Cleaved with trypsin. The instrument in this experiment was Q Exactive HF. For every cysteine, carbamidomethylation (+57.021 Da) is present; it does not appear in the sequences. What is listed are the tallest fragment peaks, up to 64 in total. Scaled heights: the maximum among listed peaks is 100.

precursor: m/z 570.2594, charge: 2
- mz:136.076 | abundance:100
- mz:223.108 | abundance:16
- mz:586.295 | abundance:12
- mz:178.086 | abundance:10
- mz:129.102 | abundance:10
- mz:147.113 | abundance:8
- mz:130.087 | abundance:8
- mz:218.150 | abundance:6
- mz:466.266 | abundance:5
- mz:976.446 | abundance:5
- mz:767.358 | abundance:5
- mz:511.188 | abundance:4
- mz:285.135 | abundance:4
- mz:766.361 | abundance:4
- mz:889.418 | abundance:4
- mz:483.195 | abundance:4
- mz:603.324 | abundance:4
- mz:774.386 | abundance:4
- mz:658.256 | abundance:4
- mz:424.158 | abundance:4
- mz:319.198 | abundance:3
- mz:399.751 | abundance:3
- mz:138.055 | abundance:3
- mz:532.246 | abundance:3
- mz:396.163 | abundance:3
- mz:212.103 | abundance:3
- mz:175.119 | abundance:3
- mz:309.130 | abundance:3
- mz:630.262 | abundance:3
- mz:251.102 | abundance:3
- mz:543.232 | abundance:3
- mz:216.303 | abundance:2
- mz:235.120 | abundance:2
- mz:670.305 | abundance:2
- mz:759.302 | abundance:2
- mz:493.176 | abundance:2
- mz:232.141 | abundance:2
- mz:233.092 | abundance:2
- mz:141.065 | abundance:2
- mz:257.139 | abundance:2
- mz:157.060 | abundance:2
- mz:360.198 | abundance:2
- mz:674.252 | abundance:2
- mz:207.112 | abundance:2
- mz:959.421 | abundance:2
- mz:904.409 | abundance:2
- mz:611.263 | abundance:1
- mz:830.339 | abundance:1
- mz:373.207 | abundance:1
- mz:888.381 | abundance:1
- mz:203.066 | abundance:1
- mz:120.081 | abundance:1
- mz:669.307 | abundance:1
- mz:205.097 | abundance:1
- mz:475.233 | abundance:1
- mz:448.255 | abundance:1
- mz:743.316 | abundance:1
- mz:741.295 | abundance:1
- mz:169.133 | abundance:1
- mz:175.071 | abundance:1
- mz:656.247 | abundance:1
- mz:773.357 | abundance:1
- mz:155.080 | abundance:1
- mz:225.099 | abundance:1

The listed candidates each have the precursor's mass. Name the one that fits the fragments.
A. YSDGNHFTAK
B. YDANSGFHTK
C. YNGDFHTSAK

A = YSDGNHFTAK. b and y ions matched to peaks: 10 for A, 2 for B and 3 for C.

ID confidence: confident
What each peak is: imm. Y 136.08, a(2) 223.11, y(5)-17 586.30, y(1)-18 129.10, y(1) 147.11, y(1)-17 130.09, y(2) 218.15, y(4) 466.27, y(9) 976.45, internal-HF 285.14, y(8) 889.42, y(5) 603.32, y(7) 774.39, internal-DGNH 424.16, y(3) 319.20, internal-GNH 309.13, b(2) 251.10, b(2)-18 233.09, internal-HF-28 257.14, b(6) 674.25, y(9)-17 959.42, internal-SD 203.07, imm. F 120.08, y(4)-18 448.26, internal-SD-28 175.07, b(6)-18 656.25